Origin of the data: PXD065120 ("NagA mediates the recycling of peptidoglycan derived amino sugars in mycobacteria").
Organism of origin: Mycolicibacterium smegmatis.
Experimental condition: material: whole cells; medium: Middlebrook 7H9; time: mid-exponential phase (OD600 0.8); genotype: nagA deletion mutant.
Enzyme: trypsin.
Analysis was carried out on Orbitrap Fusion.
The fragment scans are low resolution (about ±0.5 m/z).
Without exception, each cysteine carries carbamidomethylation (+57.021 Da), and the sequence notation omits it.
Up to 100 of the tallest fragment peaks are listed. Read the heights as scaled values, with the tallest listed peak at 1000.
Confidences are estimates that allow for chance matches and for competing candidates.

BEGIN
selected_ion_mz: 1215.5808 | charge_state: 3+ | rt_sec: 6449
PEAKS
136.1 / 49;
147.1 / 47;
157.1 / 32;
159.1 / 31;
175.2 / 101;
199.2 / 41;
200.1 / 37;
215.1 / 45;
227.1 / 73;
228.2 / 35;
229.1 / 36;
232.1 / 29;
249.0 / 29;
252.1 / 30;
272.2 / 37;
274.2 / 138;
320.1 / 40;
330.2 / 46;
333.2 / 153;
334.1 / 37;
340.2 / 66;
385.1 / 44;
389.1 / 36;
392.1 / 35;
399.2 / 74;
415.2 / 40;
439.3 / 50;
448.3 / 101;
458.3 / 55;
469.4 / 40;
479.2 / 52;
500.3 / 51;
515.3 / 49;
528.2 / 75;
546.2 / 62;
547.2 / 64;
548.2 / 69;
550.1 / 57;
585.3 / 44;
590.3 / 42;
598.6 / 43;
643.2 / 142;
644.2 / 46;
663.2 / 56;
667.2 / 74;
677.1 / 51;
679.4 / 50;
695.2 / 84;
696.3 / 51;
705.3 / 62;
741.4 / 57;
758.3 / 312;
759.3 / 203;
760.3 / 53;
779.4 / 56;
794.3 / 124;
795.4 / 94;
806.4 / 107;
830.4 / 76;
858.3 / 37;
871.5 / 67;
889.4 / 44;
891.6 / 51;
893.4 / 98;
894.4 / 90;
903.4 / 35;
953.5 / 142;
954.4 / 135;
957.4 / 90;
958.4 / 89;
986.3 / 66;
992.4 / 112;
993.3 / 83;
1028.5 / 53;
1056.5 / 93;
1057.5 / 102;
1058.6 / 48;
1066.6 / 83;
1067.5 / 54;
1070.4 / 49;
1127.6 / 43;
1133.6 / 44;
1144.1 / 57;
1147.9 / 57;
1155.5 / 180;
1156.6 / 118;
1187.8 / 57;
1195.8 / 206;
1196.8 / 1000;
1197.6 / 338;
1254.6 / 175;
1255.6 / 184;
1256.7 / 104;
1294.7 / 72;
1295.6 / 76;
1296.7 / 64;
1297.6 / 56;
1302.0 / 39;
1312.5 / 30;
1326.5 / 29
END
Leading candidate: YVPEHDSEVVVPPGFEDDPELVEIFTSAVDASR, probability 0.99
Modified residues: none
Error: -0.0 ppm
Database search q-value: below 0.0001
Species: Mycolicibacterium smegmatis
Marked peaks: 175.2 = y1, 333.2 = y3, 448.3 = y4, 274.2 = y5^2, 705.3 = y7, 806.4 = y8, 953.5 = y9, 1066.6 = y10, 1294.7 = y12, 741.4 = b6, 957.4 = b8, 1056.5 = b9, 1155.5 = b10, 1254.6 = b11, 891.6 = b16^2, 157.1 = y1-H2O, 1067.5 = y10 13C, 1156.6 = b10 13C